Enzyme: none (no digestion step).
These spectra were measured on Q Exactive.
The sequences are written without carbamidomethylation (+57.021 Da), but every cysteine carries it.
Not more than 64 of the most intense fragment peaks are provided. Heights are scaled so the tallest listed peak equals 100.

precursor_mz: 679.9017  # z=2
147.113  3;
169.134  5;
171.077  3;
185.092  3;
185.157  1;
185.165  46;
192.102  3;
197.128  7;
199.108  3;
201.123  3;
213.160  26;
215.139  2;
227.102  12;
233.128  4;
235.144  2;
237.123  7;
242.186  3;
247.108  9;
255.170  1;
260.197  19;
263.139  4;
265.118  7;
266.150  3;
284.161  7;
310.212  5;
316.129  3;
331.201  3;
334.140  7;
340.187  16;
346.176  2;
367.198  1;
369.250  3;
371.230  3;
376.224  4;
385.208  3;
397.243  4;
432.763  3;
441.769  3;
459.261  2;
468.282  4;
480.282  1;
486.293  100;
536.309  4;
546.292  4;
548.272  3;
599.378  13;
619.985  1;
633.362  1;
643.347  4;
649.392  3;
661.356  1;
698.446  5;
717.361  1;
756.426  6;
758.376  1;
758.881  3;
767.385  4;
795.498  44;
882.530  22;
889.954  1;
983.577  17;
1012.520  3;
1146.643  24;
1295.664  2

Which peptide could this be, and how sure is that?
LVYTSPVIPELK
Certainty: 0.99

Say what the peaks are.
147.113 = y1 +K, 260.197 = y2 +L, 486.293 = y4 +PE, 599.378 = y5 +I, 698.446 = y6 +V, 795.498 = y7 +P, 882.530 = y8 +S, 441.769 = y8 2+, 983.577 = y9 +T, 1146.643 = y10 +Y, 213.160 = b2 +LV, 376.224 = b3 +Y, 661.356 = b6 +TSP, 242.186 = y2-H2O, 371.230 = y3-H2O, 468.282 = y4-H2O, 432.763 = y8-H2O 2+, 459.261 = b4-H2O, 546.292 = b5-H2O, 643.347 = b6-H2O, 185.165 = a2, 633.362 = a6, 169.134 = int. PV-CO, 185.092 = int. SP, 197.128 = int. PV, 199.108 = int. PE-CO, 227.102 = int. PE, 235.144 = int. VY-CO, 237.123 = int. YT-CO, 247.108 = int. YT-H2O, 263.139 = int. VY, 265.118 = int. YT, 266.150 = int. SPV-H2O, 284.161 = int. SPV, 310.212 = int. PVI, 340.187 = int. IPE, 385.208 = int. TSPV, 397.243 = int. SPVI, 536.309 = int. PVIPE, 649.392 = int. PVIPEL